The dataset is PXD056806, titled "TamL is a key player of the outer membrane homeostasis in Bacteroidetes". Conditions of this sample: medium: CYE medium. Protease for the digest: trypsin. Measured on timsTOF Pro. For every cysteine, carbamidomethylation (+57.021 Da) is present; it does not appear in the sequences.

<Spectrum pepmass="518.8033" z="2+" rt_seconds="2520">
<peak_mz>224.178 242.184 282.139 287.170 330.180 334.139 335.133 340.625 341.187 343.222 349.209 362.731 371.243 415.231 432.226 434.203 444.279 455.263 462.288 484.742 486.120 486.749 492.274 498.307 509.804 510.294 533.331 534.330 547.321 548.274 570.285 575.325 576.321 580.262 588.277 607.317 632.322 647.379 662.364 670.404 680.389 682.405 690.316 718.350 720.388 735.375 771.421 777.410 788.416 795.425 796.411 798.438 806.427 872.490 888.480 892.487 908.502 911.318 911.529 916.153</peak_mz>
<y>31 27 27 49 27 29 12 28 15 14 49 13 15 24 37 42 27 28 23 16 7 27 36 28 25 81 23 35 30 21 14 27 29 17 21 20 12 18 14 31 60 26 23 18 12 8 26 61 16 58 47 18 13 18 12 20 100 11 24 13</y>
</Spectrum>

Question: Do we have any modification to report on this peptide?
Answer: No, none to report.

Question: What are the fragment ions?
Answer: {"349.21": "y3", "462.29": "y4", "533.33": "y5", "680.39": "y6", "795.43": "y7", "908.50": "y8", "242.18": "b2", "575.33": "b5", "444.28": "y4-18", "777.41": "y7-18", "224.18": "b2-18", "670.40": "b6-18", "872.49": "b8-18", "547.32": "a5", "509.80": "precursor-18^2", "510.29": "precursor-17^2", "334.14": "internal-DFA"}

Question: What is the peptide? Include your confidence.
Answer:
1) KLDFAITTK: almost certain

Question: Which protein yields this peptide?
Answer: DNA-binding transcriptional regulator, LysR family (SAMN05444388_10954, A0A1M5RXY0), residues 135 to 143 (shared; other genes: 1).

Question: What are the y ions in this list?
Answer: y3, y4, y5, y6, y7 and y8.